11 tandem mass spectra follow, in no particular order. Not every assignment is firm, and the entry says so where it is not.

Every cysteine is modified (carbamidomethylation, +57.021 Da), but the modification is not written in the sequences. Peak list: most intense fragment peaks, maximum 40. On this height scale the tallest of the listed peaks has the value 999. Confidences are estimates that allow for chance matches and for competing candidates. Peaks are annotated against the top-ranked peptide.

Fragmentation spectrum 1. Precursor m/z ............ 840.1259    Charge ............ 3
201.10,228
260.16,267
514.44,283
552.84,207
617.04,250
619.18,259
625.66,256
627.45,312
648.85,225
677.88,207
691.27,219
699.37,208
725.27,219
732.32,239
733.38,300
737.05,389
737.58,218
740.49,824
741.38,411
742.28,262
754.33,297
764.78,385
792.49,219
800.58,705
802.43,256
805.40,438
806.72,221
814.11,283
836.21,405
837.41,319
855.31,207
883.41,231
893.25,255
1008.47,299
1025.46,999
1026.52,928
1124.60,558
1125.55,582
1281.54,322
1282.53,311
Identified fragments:
- 201.10: y3²⁺
- 514.44: y4
- 740.49: y6
- 1025.46: y9
- 1124.60: y10
- 648.85: y18³⁺
- 806.72: y23³⁺
- 260.16: b3
- 1281.54: b13
- 1008.47: y9-NH3
- 741.38: y6 isotope
- 1282.53: b13 isotope
Potential peptides: {"TGTLTTGHPTVTNIVGNNPELLLR": "fairly high, 90%"}
Mods: none | Molecular formula: C109H184N32O36 | Source protein: Heavy metal translocating P-type ATPase (Tery_1562, Q115I2)

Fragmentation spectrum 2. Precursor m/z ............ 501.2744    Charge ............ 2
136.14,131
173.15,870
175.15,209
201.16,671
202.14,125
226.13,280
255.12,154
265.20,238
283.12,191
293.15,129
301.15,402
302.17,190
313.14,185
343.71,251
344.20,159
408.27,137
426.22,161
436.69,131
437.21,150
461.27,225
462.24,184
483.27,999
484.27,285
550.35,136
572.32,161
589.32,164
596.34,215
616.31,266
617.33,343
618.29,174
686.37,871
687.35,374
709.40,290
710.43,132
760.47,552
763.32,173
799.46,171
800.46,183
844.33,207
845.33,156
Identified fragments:
- 175.15: y1
- 483.27: y4
- 596.34: y5
- 709.40: y6
- 436.69: y7²⁺
- 293.15: b2
- 616.31: b5
- 255.12: y2-NH3
- 265.20: a2
- 799.46: a7
- 136.14: imm. Y
- 484.27: y4 isotope
- 710.43: y6 isotope
Potential peptides: {"EYLIPNPR": "high, 99%"}
Mods: none | Molecular formula: C46H72N12O13 | Source protein: DUF427 domain-containing protein (Tery_0094, Q11A75)

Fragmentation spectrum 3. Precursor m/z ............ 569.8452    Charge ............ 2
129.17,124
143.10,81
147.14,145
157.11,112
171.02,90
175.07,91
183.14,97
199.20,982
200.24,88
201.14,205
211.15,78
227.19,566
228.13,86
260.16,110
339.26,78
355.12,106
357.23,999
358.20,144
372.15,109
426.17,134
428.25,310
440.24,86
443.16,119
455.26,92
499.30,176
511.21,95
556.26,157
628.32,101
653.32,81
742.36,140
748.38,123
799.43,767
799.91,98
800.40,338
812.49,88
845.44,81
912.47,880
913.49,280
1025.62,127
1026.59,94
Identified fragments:
- 147.14: y1
- 260.16: y2
- 357.23: y3
- 428.25: y4
- 499.30: y5
- 628.32: y6
- 742.36: y7
- 372.15: y7²⁺
- 799.43: y8
- 912.47: y9
- 1025.62: y10
- 227.19: b2
- 511.21: b5
- 129.17: y1-H2O
- 339.26: y3-H2O
- 199.20: a2
- 358.20: y3 isotope
- 913.49: y9 isotope
- 1026.59: y10 isotope
Potential peptides: {"ILLGNEAAPLK": "high, 99%"}
Mods: none | Molecular formula: C52H91N13O15 | Source protein: Peptidase M16C associated (Tery_1179, Q116N7)

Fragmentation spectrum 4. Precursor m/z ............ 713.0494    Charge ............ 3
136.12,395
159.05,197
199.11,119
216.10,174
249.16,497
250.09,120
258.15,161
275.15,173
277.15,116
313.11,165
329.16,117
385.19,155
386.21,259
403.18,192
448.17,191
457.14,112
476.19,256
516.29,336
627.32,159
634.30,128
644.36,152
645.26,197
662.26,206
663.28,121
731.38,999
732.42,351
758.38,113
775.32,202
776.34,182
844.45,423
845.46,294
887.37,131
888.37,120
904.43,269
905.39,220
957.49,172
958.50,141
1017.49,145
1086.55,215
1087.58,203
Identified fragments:
- 275.15: y2
- 403.18: y3
- 516.29: y4
- 644.36: y5
- 731.38: y6
- 844.45: y7
- 957.49: y8
- 1086.55: y9
- 775.32: y12²⁺
- 277.15: b2
- 258.15: y2-NH3
- 385.19: y3-H2O
- 386.21: y3-NH3
- 627.32: y5-NH3
- 457.14: b4-H2O
- 249.16: a2
- 136.12: imm. Y
- 159.05: imm. W
- 732.42: y6 isotope
- 845.46: y7 isotope
Potential peptides: {"IYPTNYWLEIISQLQQK": "high, 98%"}
Mods: none | Molecular formula: C101H153N23O28 | Source protein: Glycosyl transferase, family 9 (Tery_0610, Q118M0)

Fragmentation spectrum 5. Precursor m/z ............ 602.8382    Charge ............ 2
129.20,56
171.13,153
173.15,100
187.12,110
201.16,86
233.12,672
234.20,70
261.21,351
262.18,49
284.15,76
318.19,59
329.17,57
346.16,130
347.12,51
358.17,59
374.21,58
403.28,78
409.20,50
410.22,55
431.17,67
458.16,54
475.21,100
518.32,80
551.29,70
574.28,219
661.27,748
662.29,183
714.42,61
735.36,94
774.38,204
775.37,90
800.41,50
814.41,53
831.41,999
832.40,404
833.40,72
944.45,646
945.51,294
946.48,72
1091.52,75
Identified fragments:
- 346.16: y3
- 475.21: y4
- 574.28: y5
- 661.27: y6
- 774.38: y7
- 831.41: y8
- 944.45: y9
- 1091.52: y10
- 261.21: b2
- 374.21: b3
- 431.17: b4
- 329.17: y3-NH3
- 458.16: y4-NH3
- 814.41: y8-NH3
- 233.12: a2
- 403.28: a4
- 662.29: y6 isotope
- 775.37: y7 isotope
- 832.40: y8 isotope
- 945.51: y9 isotope
Potential peptides: {"LFLGISVENGR": "high, 99%"}
Mods: none | Molecular formula: C54H89N15O16 | Source protein: Sulfite reductase [ferredoxin] (Tery_3544, Q10YP3)

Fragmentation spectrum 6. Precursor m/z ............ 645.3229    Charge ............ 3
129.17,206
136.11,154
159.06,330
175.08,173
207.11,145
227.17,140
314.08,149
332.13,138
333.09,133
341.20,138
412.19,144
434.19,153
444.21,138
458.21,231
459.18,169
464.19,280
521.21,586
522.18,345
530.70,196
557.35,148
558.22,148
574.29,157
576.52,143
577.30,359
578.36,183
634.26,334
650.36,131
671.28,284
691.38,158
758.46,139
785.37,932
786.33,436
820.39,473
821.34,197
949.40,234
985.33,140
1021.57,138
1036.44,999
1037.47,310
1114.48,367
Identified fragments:
- 175.08: y1
- 434.19: y3
- 521.21: y4
- 634.26: y5
- 820.39: y6
- 949.40: y7
- 1036.44: y8
- 458.21: b4
- 557.35: b5
- 671.28: b6
- 785.37: b7
- 985.33: b9
- 1114.48: b10
- 558.22: b10²⁺
- 227.17: b2-NH3
- 159.06: imm. W
- 786.33: b7 isotope
- 821.34: y6 isotope
- 1037.47: y8 isotope
Potential peptides: {"SRVDVNNISEWISMQR": "high, 99%"}
Mods: none | Molecular formula: C81H132N26O27S | Source protein: Sulfotransferase (Tery_3131, Q10ZR3)

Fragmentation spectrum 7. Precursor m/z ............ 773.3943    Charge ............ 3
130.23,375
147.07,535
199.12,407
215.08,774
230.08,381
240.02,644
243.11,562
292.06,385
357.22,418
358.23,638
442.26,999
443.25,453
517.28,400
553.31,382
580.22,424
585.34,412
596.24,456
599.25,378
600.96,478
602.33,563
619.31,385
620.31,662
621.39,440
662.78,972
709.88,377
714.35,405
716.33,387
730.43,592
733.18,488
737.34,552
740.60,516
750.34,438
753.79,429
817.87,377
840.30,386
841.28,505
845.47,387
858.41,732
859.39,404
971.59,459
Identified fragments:
- 147.07: y1
- 442.26: y4
- 602.33: y5
- 730.43: y6
- 858.41: y7
- 971.59: y8
- 243.11: b2
- 358.23: b3
- 750.34: b7
- 553.31: b10²⁺
- 215.08: a2
- 859.39: y7 isotope
Potential peptides: {"LEDTYGAIIEQNLQQCPVVK": "fairly high, 90%"}
Mods: only the fixed ones | Molecular formula: C101H164N26O34S | Source protein: Lipolytic enzyme, G-D-S-L (Tery_1679, Q114X4)

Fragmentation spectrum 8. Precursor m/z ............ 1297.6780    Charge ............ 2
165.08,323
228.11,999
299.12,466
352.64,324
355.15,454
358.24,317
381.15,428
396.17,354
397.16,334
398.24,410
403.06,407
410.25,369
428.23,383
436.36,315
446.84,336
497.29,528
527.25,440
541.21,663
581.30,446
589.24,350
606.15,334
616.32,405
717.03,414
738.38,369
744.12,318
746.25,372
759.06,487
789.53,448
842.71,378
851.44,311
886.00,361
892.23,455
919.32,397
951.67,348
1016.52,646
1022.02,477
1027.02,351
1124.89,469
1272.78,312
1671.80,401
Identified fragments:
- 1016.52: y8
- 228.11: b2
- 299.12: b3
- 398.24: b4
- 527.25: b5
- 381.15: b4-NH3
Potential peptides: {"NLAVEIANVGGTFYELPELEFIR": "low, 60%"}

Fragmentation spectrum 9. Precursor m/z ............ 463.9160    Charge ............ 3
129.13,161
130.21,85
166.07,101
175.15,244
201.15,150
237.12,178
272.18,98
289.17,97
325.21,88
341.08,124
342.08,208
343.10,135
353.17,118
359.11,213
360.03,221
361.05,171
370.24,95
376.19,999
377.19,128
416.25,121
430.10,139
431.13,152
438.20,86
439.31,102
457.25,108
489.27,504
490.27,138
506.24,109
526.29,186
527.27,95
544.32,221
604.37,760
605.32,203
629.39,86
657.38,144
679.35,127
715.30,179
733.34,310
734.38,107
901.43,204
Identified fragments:
- 175.15: y1
- 289.17: y2
- 376.19: y3
- 489.27: y4
- 604.37: y5
- 733.34: y6
- 370.24: b3
- 457.25: b4
- 544.32: b5
- 657.38: b6
- 901.43: b8
- 272.18: y2-NH3
- 715.30: y6-H2O
- 353.17: b3-NH3
- 439.31: b4-H2O
- 526.29: b5-H2O
- 377.19: y3 isotope
- 490.27: y4 isotope
- 605.32: y5 isotope
- 734.38: y6 isotope
Potential peptides: {"KIQSSLEDISNR": "high, 99%"}
Mods: none | Molecular formula: C57H100N18O22 | Source protein: peptidylprolyl isomerase (Tery_1312, Q116D7)

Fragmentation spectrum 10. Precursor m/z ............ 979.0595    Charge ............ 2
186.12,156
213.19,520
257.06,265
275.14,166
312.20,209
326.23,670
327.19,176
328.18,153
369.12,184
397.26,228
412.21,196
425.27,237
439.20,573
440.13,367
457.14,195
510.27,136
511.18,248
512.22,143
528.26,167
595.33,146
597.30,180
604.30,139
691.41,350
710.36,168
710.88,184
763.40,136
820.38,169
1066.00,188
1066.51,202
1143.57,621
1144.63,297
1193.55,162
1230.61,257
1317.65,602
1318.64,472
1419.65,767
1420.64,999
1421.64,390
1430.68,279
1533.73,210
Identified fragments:
- 595.33: y5
- 1193.55: y10
- 597.30: y10²⁺
- 1419.65: y12
- 710.36: y12²⁺
- 213.19: b2
- 326.23: b3
- 425.27: b4
- 763.40: b13²⁺
- 397.26: a4
Potential peptides: {"IVLVLPEKQENVYLSGR": "high, 99%"}
Mods: none | Molecular formula: C89H149N23O26 | Source protein: Large ribosomal subunit protein uL4 (rplD, Q110A8)

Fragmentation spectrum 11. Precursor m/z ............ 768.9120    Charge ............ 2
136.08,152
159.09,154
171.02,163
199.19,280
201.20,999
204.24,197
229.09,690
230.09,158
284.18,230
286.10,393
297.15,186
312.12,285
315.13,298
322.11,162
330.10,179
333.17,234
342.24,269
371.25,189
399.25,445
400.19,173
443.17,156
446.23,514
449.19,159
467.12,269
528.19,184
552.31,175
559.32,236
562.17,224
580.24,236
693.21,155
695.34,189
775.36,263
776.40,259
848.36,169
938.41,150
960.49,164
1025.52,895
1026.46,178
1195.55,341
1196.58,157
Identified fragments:
- 204.24: y2
- 333.17: y3
- 446.23: y4
- 559.32: y5
- 775.36: y7
- 938.41: y8
- 1025.52: y9
- 1195.55: y11
- 229.09: b2
- 342.24: b3
- 399.25: b4
- 315.13: y3-H2O
- 960.49: b9-H2O
- 201.20: a2
- 371.25: a4
- 136.08: imm. Y
- 1026.46: y9 isotope
- 1196.58: y11 isotope
Potential peptides: {"DLLGISYTDILEGK": "high, 99%"}
Mods: none | Molecular formula: C69H113N15O24 | Source protein: Adenylate/guanylate cyclase (Tery_0647, Q118I7)

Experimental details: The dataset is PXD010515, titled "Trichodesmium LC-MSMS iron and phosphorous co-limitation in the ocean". The sample derives from Trichodesmium erythraeum IMS101. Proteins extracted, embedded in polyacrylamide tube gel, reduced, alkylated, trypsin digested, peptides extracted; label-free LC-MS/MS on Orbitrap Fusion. Sample conditions: strain: IMS101. Digestion of the proteins employed trypsin. The instrument was Orbitrap Fusion. Expect fragment mass errors of up to 0.5 m/z.